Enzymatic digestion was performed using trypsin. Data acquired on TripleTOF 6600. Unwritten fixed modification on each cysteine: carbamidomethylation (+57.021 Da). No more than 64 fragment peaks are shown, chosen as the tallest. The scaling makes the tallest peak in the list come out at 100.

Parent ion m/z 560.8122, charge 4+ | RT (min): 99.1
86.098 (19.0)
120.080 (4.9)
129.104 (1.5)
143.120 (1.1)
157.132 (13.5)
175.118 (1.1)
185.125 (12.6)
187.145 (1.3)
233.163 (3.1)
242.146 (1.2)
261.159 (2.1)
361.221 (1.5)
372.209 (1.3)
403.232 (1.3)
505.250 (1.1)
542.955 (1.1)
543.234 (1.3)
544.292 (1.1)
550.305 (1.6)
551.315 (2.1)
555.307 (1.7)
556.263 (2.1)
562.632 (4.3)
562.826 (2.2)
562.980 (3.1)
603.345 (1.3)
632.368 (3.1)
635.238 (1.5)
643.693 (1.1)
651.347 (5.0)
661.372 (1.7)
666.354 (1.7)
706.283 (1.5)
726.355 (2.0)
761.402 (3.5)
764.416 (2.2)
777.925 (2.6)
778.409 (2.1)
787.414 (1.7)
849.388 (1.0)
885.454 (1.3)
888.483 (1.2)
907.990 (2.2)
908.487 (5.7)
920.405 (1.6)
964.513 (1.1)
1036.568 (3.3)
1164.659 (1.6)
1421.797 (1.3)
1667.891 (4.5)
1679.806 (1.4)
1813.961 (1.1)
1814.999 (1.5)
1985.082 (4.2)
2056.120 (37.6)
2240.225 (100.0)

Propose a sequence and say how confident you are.
ALAGLFIENFKKFEVSDAIK - 99%

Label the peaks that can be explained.
- 2240.225: precursor
- 2056.120: y18
- 86.098: immonium L/I
- 157.132: a2
- 185.125: b2
- 908.487: y8
- 120.080: immonium F
- 1667.891: y14
- 1985.082: y17
- 761.402: y7
- 1036.568: y9
- 632.368: y6
- 777.925: y13(2+)
- 907.990: y15(2+)
- 261.159: int LF
- 1164.659: y10
- 1814.999: y15
- 129.104: y1-H2O
- 964.513: y16(2+)

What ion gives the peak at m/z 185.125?
m/z 185.125 is assigned as b2, that is, the first 2 residues (AL), charge 1+.

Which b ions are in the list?
b2.

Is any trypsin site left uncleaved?
Cleavage was missed after K11 and K12, for a total of 2.

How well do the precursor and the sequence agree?
The error is -2.5 ppm, given a calculated m/z of 560.8136.